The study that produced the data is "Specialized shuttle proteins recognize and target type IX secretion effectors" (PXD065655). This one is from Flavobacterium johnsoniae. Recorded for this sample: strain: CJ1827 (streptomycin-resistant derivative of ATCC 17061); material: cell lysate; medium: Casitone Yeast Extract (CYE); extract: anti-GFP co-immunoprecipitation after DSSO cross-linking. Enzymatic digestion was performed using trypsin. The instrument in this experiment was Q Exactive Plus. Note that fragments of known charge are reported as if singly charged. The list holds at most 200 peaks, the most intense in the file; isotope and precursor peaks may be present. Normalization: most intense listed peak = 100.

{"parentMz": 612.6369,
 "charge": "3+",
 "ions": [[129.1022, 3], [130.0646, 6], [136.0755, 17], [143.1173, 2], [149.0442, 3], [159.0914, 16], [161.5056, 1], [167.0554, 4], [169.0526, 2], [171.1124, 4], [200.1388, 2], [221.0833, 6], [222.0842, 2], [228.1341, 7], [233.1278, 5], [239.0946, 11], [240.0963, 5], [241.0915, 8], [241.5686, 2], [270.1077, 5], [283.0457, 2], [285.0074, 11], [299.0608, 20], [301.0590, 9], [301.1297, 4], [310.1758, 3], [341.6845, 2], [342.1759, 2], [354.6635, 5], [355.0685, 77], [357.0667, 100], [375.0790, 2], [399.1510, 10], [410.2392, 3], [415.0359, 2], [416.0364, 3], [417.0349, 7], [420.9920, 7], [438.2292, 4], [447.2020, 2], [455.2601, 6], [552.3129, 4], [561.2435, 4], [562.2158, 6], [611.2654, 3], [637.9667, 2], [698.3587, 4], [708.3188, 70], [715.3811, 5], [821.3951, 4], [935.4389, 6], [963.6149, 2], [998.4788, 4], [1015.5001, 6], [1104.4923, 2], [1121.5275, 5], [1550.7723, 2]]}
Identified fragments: [(310.1758, "y2 +YK"), (708.3188, "y5 +PD(cam)E"), (354.6635, "y5^2"), (821.3951, "y6 +I"), (935.4389, "y7 +N"), (1121.5275, "y8 +W"), (171.1124, "b2 +LG"), (228.1341, "b3 +G"), (455.2601, "b5 +LN"), (552.3129, "b6 +P"), (715.3811, "b7 +Y"), (1015.5001, "b9 +WN"), (129.1022, "y1-H2O"), (1104.4923, "y8-NH3"), (438.2292, "b5-NH3"), (998.4788, "b9-NH3"), (143.1173, "a2"), (200.1388, "a3"), (342.1759, "GGLN internal"), (399.1510, "PD(cam)E internal"), (447.2020, "PYW internal"), (561.2435, "NPYW internal"), (562.2158, "PD(cam)EY internal"), (136.0755, "imm(Y)"), (159.0914, "imm(W)")]
Candidate peptides:
* LGGLNPYWNIPD(cam)EYK | 40%
* LGGLNPYWNIPDE(cam)YK | 35%
The fragments leave the site open.
Observed mass: 1834.889 Da